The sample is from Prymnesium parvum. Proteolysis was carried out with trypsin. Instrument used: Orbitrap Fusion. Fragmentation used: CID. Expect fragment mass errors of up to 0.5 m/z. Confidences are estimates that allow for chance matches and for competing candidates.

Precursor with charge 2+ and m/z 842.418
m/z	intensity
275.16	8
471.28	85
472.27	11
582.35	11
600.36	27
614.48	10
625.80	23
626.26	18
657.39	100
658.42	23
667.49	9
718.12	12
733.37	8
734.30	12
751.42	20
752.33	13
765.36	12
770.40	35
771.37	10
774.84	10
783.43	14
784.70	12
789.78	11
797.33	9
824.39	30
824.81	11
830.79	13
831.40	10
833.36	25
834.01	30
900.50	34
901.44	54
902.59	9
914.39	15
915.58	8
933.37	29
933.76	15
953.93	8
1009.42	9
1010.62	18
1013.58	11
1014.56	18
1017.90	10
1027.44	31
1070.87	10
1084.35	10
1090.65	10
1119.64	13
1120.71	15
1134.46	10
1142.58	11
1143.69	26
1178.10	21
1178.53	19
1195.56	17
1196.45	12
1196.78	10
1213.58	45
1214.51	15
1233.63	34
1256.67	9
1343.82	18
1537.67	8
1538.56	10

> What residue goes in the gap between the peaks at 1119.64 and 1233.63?
The residue matching the gap of 113.99 is asparagine (N), residue mass 114.04.

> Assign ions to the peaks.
{"y2": 275.16, "y4": 471.28, "y5": 600.36, "y6": 657.39, "y7": 770.40, "y8": 933.37, "y9": 1119.64, "y10": 1233.63, "b6": 751.42, "b7": 914.39, "b8": 1027.44, "b10": 1213.58, "b13": 1537.67, "y5-H2O": 582.35, "b6-H2O": 733.37, "b6-NH3": 734.30, "b8-H2O": 1009.42, "b10-H2O": 1195.56, "precursor-H2O++": 833.36, "y4 13C": 472.27, "y6 13C": 658.42, "b6 13C": 752.33, "y7 13C": 771.37, "b7 13C": 915.58, "b10-H2O 13C": 1196.45, "b10 13C": 1214.51}

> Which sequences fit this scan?
  SSYINWYIGEPVQK | very strong